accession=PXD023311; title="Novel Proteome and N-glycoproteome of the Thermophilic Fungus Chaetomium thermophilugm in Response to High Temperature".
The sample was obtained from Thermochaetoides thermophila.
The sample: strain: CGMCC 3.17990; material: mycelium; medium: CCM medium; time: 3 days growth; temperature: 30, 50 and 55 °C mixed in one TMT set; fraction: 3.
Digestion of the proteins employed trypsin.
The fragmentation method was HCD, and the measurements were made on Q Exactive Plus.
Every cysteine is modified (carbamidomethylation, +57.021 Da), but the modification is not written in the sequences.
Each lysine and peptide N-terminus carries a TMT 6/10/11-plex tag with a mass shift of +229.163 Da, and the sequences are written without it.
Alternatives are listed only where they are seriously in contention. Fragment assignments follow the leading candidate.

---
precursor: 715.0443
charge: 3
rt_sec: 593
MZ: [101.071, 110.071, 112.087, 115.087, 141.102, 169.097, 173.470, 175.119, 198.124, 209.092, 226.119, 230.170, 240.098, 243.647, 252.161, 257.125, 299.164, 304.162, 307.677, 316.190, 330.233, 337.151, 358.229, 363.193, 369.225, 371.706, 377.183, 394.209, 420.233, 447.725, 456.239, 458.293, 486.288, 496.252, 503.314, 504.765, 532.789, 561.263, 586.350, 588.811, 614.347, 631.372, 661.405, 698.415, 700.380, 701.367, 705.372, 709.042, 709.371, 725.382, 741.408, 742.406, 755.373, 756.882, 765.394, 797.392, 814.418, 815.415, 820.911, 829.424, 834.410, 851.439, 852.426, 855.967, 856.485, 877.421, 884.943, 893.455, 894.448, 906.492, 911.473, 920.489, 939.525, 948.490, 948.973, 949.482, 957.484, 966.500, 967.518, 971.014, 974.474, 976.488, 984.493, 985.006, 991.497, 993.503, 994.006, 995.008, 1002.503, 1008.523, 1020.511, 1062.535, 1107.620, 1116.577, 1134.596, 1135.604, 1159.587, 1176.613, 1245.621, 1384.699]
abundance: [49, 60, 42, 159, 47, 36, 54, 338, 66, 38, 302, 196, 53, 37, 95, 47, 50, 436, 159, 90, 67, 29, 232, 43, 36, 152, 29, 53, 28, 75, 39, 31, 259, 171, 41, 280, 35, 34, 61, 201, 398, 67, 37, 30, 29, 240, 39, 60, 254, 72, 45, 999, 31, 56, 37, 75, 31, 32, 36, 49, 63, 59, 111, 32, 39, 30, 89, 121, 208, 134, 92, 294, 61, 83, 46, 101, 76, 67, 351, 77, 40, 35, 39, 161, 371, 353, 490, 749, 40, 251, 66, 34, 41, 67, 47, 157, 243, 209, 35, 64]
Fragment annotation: immonium Q 101.07, immonium R-NH3 112.09, int. PA-CO 141.10, int. PA 169.10, y1 175.12, int. QP-CO 198.12, int. QP 226.12, cleaved tag 230.17, int. QQ 257.13, y2 304.16, a1 330.23, b1 358.23, int. PQPA 394.21, y7-NH3++ 447.73, y7++ 456.24, a2 458.29, b2 486.29, y8-NH3++ 496.25, y8++ 504.77, y4 561.26, a3 586.35, y10++ 588.81, b3 614.35, y12++ 701.37, int. PPPRQE 705.37, parent-H2O+++ 709.04, parent-NH3+++ 709.37, b4-NH3 725.38, b4 742.41, y13-NH3++ 756.88, y13++ 765.39, y6-NH3 797.39, y6 814.42, y6 isotope 815.42, y14-NH3++ 820.91, y14++ 829.42, b13++ 855.97, y15-NH3++ 884.94, y15++ 893.46, y7-NH3 894.45, y7 911.47, b14++ 920.49, a6 939.53, b6 967.52, b15-NH3++ 976.49, b15++ 985.01, y8-NH3 991.50, y8 1008.52, y9-NH3 1062.54, b8 1135.60, y10-NH3 1159.59, y10 1176.61, y12-NH3 1384.70
Assignment: QQQQPQPAPPPRQEER
Reliability: 0.99
Modified residues: only the fixed ones; Calculated mass: 2142.1133 Da; Matched intensity: 66%; Backbone bonds with an ion: 12 of 15; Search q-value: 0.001; Protein match: GTPase-activator protein for rho-like GTPases-like protein (CTHT_0057270, G0SCH7); Residues: 618-633; Protein's organism: Chaetomium thermophilum; Measured neutral mass: 2142.111 Da; Order not fixed by the main ion series: P5-Q6, P7-A8, P11-R12